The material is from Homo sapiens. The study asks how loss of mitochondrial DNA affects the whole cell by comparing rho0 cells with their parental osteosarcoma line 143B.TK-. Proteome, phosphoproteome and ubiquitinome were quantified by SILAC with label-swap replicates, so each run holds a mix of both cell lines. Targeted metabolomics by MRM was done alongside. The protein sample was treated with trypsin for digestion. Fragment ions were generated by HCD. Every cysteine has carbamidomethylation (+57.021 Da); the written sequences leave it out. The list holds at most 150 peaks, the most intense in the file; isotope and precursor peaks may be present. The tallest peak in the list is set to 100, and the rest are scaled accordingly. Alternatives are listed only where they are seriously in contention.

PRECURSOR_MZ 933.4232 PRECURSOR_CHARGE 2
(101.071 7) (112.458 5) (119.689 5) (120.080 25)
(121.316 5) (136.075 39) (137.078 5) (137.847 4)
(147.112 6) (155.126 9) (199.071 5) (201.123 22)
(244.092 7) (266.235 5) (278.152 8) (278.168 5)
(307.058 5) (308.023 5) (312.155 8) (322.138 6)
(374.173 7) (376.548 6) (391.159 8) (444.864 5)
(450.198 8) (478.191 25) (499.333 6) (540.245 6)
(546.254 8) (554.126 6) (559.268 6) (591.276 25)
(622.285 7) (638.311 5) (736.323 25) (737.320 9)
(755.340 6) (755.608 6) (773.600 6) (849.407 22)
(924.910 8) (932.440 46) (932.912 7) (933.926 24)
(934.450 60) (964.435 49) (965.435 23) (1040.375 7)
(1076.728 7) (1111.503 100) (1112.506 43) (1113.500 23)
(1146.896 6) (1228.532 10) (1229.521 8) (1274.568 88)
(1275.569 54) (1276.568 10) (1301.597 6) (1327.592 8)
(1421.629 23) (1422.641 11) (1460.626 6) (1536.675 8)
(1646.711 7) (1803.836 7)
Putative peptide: ISENFYFDLNSEQMK isolated at M+1
Estimated confidence: probable
Runners-up: nothing close
Modified residues: none; Formula: C83H121N19O28S; Backbone bonds with an ion: 10 of 14; Organism: Homo sapiens; Stretches of unproven order: I1-S2, E3-N4, S11-Q13
Explained peaks: imm. Q at 101.071, imm. F at 120.080, imm. Y at 136.075, imm. Y isotope at 137.078, y1 at 147.112, b2 at 201.123, EN internal at 244.092, y2 at 278.152, b3-H2O at 312.155, ENF internal at 391.159, SENF internal at 478.191, b5 at 591.276, y5 at 622.285, y6 at 736.323, y6 isotope at 737.320, y7 at 849.407, y8 at 964.435, y8 isotope at 965.435, y9 at 1111.503, y9 isotope at 1112.506, y9 2nd isotope at 1113.500, y10 at 1274.568, y10 isotope at 1275.569, y10 2nd isotope at 1276.568, y11 at 1421.629, y11 isotope at 1422.641, y13-H2O at 1646.711